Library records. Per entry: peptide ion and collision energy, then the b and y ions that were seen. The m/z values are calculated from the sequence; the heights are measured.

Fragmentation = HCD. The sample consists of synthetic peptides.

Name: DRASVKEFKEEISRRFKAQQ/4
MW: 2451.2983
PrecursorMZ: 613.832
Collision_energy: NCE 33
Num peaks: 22
147.076 100 y1
393.709 30 b7^2+
430.204 19 b4
467.243 7 b8^2+
507.283 4 y12^3+
529.273 56 b5
531.291 19 b9^2+
556.306 19 y13^3+
567.331 15 y9^2+
595.812 4 b10^2+
599.320 15 y14^3+
631.852 15 y10^2+
642.018 11 y15^3+
657.368 33 b6
660.353 4 b16^3+
696.373 56 y11^2+
760.421 56 y12^2+
769.417 19 b19^3+
786.410 15 b7
833.955 63 y13^2+
898.476 48 y14^2+
962.524 7 y15^2+

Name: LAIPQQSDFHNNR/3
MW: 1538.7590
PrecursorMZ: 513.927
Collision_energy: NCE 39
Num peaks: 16
175.119 36 y1
185.128 100 b2
270.635 31 y4^2+
289.162 19 y2
344.170 19 y5^2+
403.205 60 y3
445.199 4 y7^2+
509.228 4 y8^2+
540.264 50 y4
621.784 16 y10^2+
687.332 98 y5
802.359 26 y6
889.391 72 y7
1017.450 66 y8
1145.508 16 y9
1242.561 4 y10

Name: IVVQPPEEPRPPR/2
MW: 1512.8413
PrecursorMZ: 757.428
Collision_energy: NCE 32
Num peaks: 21
175.119 12 y1
213.160 57 b2
312.228 18 b3
369.224 22 y3
376.214 5 y6^2+
440.287 8 b4
489.262 5 y8^2+
537.788 100 y9^2+
601.817 17 y10^2+
622.378 41 y5
651.352 37 y11^2+
700.886 8 y12^2+
751.421 8 y6
763.435 2 b7
880.464 2 y7
892.477 6 b8
977.516 13 y8
1074.569 64 y9
1145.631 10 b10
1202.628 6 y10
1301.696 4 y11

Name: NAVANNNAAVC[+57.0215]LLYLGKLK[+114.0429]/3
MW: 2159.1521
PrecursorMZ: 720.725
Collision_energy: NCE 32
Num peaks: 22
186.087 44 b2
261.156 36 y1
285.156 43 b3
356.193 7 b4
374.240 32 y2
470.236 11 b5
502.335 33 y3
559.356 100 y4
584.279 6 b6
672.440 58 y5
698.322 6 b7
769.359 9 b8
835.504 73 y6
840.396 22 b9
939.464 15 b10
948.588 27 y7
1061.672 14 y8
1099.495 7 b11
1212.579 5 b12
1221.702 17 y9
1320.771 9 y10
1391.808 9 y11

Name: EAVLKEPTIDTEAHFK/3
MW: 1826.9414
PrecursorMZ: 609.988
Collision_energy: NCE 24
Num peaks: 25
147.113 8 y1
201.087 40 b2
294.181 20 y2
300.155 20 b3
366.687 20 y6^2+
413.239 4 b4
424.201 24 y7^2+
431.240 12 y3
480.743 24 y8^2+
502.277 28 y4
579.793 16 y10^2+
599.322 8 b11^2+
631.320 24 y5
644.314 4 y11^2+
670.377 8 b6
699.362 8 b13^2+
708.362 32 y12^2+
732.367 48 y6
764.904 40 y13^2+
814.438 36 y14^2+
847.394 100 y7
849.957 4 y15^2+
868.477 16 b8
960.479 20 y8
1158.579 12 y10

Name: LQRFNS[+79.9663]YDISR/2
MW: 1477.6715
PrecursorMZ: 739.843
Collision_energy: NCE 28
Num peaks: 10
175.119 27 y1
242.150 12 b2
262.151 22 y2
375.235 100 y3
398.251 25 b3
490.262 13 y4
619.272 10 y9^2+
653.325 42 y5
1104.451 21 b8
1217.535 12 b9

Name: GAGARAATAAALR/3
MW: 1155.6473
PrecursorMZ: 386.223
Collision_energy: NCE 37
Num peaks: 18
129.066 45 b2
175.119 100 y1
186.087 3 b3
242.635 2 b6^2+
288.203 28 y2
359.240 61 y3
413.226 11 b5
430.277 87 y4
450.772 3 y9^2+
484.263 12 b6
486.291 6 y10^2+
501.314 51 y5
514.802 75 y11^2+
555.300 19 b7
602.362 28 y6
656.347 15 b8
673.399 28 y7
744.436 30 y8

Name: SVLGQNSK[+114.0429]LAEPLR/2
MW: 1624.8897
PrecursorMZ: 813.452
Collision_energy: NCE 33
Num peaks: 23
175.119 24 y1
187.108 48 b2
288.203 4 y2
300.192 11 b3
357.213 6 b4
385.256 100 y3
485.272 3 b5
514.298 42 y4
571.320 5 y9^2+
585.336 64 y5
599.315 3 b6
635.349 3 y10^2+
663.860 10 y11^2+
686.347 3 b7
698.420 66 y6
720.402 15 y12^2+
928.485 2 b8
940.557 28 y7
1027.589 53 y8
1141.632 75 y9
1269.691 18 y10
1326.712 69 y11
1439.797 21 y12

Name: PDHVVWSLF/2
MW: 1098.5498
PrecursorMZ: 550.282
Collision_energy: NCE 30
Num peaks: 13
166.086 100 y1
279.170 29 y2
350.146 18 b3
366.202 3 y3
367.685 6 b6^2+
411.201 19 b7^2+
449.214 34 b4
467.743 3 b8^2+
548.283 43 b5
552.282 4 y4
734.362 23 b6
821.394 56 b7
934.478 14 b8

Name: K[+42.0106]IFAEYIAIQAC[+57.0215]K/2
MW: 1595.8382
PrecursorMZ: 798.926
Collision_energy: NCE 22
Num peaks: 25
147.113 3 y1
284.197 60 b2
307.143 8 y2
378.181 15 y3
431.265 26 b3
502.302 14 b4
506.239 30 y4
619.323 18 y5
631.345 19 b5
645.858 1 b11^2+
657.332 4 y11^2+
690.360 34 y6
794.408 17 b6
803.444 23 y7
907.492 18 b7
966.508 37 y8
978.529 15 b8
1091.614 16 b9
1095.550 31 y9
1166.587 34 y10
1219.672 6 b10
1290.709 4 b11
1313.656 100 y11
1426.740 3 y12
1450.740 1 b12

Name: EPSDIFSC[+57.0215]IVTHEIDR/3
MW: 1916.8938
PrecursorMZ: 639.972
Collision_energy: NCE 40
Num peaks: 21
175.119 100 y1
227.103 32 b2
290.146 7 y2
314.135 7 b3
335.169 10 y5^2+
385.693 6 y6^2+
403.230 20 y3
429.162 30 b4
435.227 3 y7^2+
532.273 20 y4
542.246 16 b5
571.785 3 y9^2+
669.331 25 y5
688.835 3 y11^2+
689.314 5 b6
770.379 43 y6
869.448 38 y7
982.532 14 y8
1142.562 11 y9
1229.594 17 y10
1376.663 10 y11

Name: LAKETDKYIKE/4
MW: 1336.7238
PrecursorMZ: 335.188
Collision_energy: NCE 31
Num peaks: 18
148.060 64 y1
185.128 5 b2
276.155 100 y2
276.655 8 y4^2+
340.703 11 y5^2+
385.208 7 y9^3+
389.239 33 y3
398.216 5 y6^2+
408.887 26 y10^3+
448.740 12 y7^2+
475.253 3 b8^2+
513.261 15 y8^2+
552.303 27 y4
577.309 11 y9^2+
680.398 8 y5
795.425 6 y6
896.472 13 y7
949.499 5 b8